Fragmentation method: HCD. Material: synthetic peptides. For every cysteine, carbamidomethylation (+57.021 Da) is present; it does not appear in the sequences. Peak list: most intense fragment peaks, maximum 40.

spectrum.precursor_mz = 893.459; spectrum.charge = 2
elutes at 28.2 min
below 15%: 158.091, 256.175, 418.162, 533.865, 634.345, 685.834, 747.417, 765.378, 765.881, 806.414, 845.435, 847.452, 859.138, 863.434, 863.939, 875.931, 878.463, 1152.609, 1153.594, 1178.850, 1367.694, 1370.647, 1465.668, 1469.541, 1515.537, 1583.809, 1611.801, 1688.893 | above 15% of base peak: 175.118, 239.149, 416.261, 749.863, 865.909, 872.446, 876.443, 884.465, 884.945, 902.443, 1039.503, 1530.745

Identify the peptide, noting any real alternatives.
VRYSQLHGWNEQLR
Estimated probability: 0.99

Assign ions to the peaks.
158.091,y(1)-NH3+
175.118,y(1)+
239.149,b(2)-NH3+
256.175,b(2)+
416.261,y(3)+
685.834,b(11)++
747.417,b(6)+
749.863,b(12)++
765.881,y(12)++
806.414,b(13)++
845.435,y(6)+
884.465,b(7)+
884.945,prec-NH3++
902.443,y(7)+
1039.503,y(8)+
1152.609,y(9)+
1367.694,y(11)+
1370.647,b(11)+
1530.745,y(12)+
1583.809,a(13)+
1611.801,b(13)+

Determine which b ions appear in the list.
b2, b6, b7, b11, b12 and b13.